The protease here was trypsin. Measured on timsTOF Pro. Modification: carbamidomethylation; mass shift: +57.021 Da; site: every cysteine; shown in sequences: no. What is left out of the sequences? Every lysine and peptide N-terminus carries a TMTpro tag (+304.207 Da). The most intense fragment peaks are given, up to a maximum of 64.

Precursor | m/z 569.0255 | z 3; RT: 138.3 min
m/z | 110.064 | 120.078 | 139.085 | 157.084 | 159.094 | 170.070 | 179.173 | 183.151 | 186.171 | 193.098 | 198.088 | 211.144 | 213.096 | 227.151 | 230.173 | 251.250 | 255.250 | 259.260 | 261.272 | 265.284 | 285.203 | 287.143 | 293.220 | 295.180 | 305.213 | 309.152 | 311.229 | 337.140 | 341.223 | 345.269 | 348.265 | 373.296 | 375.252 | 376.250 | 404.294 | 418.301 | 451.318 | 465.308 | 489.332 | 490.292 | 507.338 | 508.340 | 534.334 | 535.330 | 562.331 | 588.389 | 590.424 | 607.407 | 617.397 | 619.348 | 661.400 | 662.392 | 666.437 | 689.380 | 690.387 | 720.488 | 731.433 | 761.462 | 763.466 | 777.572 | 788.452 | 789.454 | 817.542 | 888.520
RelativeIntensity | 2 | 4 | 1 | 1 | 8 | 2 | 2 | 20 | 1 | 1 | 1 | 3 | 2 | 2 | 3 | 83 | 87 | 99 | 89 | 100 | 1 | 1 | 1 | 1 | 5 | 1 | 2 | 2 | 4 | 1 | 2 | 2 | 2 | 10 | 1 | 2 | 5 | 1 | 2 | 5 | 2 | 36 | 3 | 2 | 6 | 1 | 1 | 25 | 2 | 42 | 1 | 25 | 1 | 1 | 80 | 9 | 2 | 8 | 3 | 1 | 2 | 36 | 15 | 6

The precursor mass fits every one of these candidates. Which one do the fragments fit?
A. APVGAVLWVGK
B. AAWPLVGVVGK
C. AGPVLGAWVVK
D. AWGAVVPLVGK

D
The b and y ions that match come to 4 for A, 4 for B, 3 for C and 11 for D.

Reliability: high
What each peak is:
690.387: b4
619.348: b3
508.340: y2
789.454: b5
662.392: a4
607.407: y3
817.542: y5
376.250: b1
720.488: y4
761.462: a5
888.520: b6
562.331: b2
451.318: y1
305.213: intact tag
534.334: a2